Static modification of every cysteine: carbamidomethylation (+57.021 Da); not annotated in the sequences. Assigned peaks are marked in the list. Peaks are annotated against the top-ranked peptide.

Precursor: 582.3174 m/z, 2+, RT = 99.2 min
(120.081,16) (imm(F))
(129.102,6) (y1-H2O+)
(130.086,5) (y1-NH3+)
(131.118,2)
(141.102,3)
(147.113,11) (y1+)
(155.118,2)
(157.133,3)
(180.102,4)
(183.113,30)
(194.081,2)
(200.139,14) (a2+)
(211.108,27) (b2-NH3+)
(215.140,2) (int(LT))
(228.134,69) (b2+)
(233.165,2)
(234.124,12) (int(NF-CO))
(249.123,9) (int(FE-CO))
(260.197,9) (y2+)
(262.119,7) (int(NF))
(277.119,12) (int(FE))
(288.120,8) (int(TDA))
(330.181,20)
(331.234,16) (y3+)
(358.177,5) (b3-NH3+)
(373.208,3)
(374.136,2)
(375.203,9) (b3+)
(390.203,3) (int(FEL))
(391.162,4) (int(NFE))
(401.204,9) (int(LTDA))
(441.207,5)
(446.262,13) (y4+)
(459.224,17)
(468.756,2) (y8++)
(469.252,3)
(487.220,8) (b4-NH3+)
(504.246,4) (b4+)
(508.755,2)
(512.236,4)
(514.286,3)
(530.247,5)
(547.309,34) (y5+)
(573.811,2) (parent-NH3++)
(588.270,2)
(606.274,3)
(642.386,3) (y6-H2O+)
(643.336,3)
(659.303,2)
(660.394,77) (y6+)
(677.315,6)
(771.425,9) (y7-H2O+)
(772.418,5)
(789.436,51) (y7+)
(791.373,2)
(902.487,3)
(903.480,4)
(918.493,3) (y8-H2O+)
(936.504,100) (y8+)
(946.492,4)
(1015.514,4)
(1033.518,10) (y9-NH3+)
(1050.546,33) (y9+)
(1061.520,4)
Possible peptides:
1. LNFELTDALK [0.99]
PTMs: none
Chemical formula: C53H86N12O17
Precursor error: -2.7 ppm
Intensity explained: 80%
Backbone bonds with an ion: 9 of 9
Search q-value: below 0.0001
Protein: Carnitine O-palmitoyltransferase 2, mitochondrial (CPT2, P23786)
Location: 415-424
Residues whose order the peaks leave open: none

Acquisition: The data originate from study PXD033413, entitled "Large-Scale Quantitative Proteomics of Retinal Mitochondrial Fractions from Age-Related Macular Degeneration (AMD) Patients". The sample material stems from Homo sapiens. Recorded for this sample: material: retinal pigment epithelium, organelle-enriched fraction; clinical group: early AMD (Minnesota Grading System stage 2). Digestion: trypsin. The spectra were recorded on Orbitrap Fusion Lumos.